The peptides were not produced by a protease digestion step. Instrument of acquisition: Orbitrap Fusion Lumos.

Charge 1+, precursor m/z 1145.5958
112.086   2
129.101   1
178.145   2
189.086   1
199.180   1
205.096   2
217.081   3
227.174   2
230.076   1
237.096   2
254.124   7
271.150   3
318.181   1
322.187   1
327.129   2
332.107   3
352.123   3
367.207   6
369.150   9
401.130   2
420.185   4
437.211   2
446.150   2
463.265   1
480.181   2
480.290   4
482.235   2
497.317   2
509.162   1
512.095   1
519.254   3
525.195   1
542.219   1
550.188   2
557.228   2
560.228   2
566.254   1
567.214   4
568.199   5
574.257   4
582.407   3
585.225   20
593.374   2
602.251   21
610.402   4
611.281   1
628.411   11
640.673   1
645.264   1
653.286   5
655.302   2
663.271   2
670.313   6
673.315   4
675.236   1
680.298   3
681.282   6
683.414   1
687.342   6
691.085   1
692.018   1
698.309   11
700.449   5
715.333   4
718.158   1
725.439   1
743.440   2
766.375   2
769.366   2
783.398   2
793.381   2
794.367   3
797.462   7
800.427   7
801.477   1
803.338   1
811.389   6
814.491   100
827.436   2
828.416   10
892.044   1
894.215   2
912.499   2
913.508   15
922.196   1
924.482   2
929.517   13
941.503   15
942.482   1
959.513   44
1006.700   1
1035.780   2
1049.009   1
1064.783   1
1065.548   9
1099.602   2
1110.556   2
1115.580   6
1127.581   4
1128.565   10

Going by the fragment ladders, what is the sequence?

From precursor m/z 1145.5958 and charge 1+, the neutral mass comes to 1144.589 Da.

Series: y; read from: C-terminus; start: water plus a proton (19.018):
y1 205.096: +186.078 = W
y2 318.181: +113.085 = L/I
y(n) 700.449: +382.268 = residues left unassigned
y(n) 814.491: +114.042 = N
y(n) 929.517: +115.026 = D
Step from the final y ion to the whole peptide (MH+): 216.08 = a mass that would fit C + L/I, or D + T, or E + S

b ions in order from the N-terminus, measured from a proton (1.007):
b2 217.081: +216.074 = a mass that would fit C + L/I, or D + T, or E + S
b3 332.107: +115.026 = D
b4 446.150: +114.043 = N
b5 602.251: +156.101 = R
b6 715.333: +113.082 = L/I
b7 828.416: +113.083 = L/I
b8 941.503: +113.087 = L/I
From the last b ion up to MH+ less water: 186.08 = W

The steps fix [216.074]DNRLLLW, where a mass stands for residues that they leave open. Mass does not tell L from I, so L stands for either.

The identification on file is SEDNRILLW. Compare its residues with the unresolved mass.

216.074 = SE (calculated 216.075)
Whole peptide: calculated 1144.588 Da, measured 1144.589.

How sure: 0.99
Peak assignments: Imm-R-NH3 (112.086), a2 (189.086), int. IL-CO (199.180), y1 (205.096), b2 (217.081), int. IL (227.174), int. DN (230.076), int. NR (271.150), y2 (318.181), b3 (332.107), b4 (446.150), int. NRIL (497.317), a5 (574.257), b5-NH3 (585.225), b5 (602.251), a6 (687.342), b6-NH3 (698.309), y5 (700.449), b6 (715.333), y6-NH3 (797.462), a7 (800.427), b7-NH3 (811.389), y6 (814.491), b7 (828.416), y7-NH3 (912.499), a8 (913.508), b8-NH3 (924.482), y7 (929.517), b8 (941.503), parent-H2O (1127.581), parent-NH3 (1128.565)